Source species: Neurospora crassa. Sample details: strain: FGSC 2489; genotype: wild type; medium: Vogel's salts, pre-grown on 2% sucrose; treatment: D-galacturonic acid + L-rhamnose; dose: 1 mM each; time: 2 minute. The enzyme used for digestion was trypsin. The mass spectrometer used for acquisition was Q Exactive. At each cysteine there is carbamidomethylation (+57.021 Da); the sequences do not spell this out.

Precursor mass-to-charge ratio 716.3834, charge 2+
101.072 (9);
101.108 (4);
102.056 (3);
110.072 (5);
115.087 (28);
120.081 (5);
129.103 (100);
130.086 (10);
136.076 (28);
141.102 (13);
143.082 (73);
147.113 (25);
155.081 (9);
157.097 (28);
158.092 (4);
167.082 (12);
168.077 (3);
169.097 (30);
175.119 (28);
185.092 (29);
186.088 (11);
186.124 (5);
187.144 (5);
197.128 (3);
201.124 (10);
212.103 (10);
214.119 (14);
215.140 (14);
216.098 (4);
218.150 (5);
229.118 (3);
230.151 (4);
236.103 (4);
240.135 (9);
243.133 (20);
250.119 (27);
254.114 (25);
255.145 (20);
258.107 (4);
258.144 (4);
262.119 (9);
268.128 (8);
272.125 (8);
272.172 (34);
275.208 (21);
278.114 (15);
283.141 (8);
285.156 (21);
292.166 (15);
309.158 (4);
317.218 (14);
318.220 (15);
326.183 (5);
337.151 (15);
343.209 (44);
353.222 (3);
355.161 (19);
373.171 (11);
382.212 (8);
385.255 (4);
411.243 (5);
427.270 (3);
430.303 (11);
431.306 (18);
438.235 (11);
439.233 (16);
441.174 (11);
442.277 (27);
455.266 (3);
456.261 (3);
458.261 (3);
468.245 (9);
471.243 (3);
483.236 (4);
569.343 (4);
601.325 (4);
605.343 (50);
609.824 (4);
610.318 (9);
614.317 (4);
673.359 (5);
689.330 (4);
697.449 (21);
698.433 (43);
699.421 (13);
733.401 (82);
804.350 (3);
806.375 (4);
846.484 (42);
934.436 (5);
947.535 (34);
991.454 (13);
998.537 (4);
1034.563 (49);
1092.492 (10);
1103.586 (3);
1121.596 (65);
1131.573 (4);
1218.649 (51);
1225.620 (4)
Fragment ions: immonium Q at 101.072, a2+ at 115.087, immonium Y at 136.076, internal AP-CO at 141.102, b2+ at 143.082, internal PS-CO at 157.097, y1-NH3+ at 158.092, internal PS-H2O at 167.082, internal AP at 169.097, y1+ at 175.119, internal PS at 185.092, a3+ at 186.124, internal TI-CO at 187.144, internal TI-H2O at 197.128, b3+ at 214.119, internal TI at 215.140, internal AAP at 240.135, internal PSS-H2O at 254.114, y2-NH3+ at 255.145, internal PSS at 272.125, y2+ at 272.172, y3-NH3+ at 326.183, y3+ at 343.209, internal PSST at 373.171, y4+ at 442.277, y5+ at 605.343, y11++ at 609.824, internal PSSTIQ at 614.317, y6+ at 733.401, y7+ at 846.484, y8+ at 947.535, y9+ at 1034.563, y10-H2O+ at 1103.586, y10+ at 1121.596, y11+ at 1218.649
Proposed sequence: AAAPSSTIQYVAPR
Certainty: 0.99
PTMs: none
Formula: C63H102N18O20
Precursor mass error: +0.3 ppm
Intensity explained: 56%
Backbone bonds with an ion: 12 of 13
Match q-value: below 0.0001
From protein: Mitochondrial export translocase Oxa1 (oxa-1, Q7RVX1)
Taxon: Neurospora crassa